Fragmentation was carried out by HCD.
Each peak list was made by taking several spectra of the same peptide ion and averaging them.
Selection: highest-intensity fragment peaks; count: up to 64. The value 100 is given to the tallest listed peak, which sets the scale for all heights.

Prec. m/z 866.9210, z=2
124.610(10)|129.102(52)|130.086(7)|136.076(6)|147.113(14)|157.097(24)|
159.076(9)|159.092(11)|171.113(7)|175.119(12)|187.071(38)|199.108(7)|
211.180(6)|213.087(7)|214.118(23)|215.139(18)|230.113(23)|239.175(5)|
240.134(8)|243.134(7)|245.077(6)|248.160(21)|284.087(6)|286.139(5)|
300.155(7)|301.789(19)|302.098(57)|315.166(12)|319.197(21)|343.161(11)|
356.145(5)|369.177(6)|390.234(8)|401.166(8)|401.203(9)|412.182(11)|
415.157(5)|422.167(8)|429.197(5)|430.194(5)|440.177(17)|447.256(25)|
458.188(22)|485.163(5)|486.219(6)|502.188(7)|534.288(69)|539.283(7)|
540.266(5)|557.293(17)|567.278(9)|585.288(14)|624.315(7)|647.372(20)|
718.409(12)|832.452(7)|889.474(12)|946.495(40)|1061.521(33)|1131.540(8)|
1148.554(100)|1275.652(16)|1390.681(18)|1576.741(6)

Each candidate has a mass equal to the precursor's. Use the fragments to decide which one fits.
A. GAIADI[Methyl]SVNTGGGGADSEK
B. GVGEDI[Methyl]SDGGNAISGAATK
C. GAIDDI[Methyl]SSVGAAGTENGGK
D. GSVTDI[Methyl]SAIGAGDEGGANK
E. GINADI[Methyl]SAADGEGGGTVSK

B, GVGEDI[Methyl]SDGGNAISGAATK. Matched ions (b and y): 1 for A, 21 for B, 1 for C, 1 for D and 2 for E.

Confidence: near certain
Identified fragments: y13+ 1148.554; y6+ 534.288; GED internal 302.098; a2+ 129.102; y11+ 946.495; GE internal 187.071; y12+ 1061.521; y5+ 447.256; b2+ 157.097; b3+ 214.118; b5+ 458.188; y3+ 319.197; y2+ 248.160; y7+ 647.372; I[Methyl]S internal 215.139; y15+ 1390.681; a6+ 557.293; b5-H2O+ 440.177; y14+ 1275.652; b6+ 585.288; y1+ 147.113; y8+ 718.409; a4+ 315.166; y10+ 889.474; b4+ 343.161; b6-H2O+ 567.278; GE-CO internal 159.076; y4+ 390.234; VGED internal 401.166; y1-NH3+ 130.086; y9+ 832.452; DI[Methyl] internal 243.134; ED internal 245.077; GED-H2O internal 284.087; y17+ 1576.741; GEDI[Methyl] internal 429.197; a5+ 430.194; VGE internal 286.139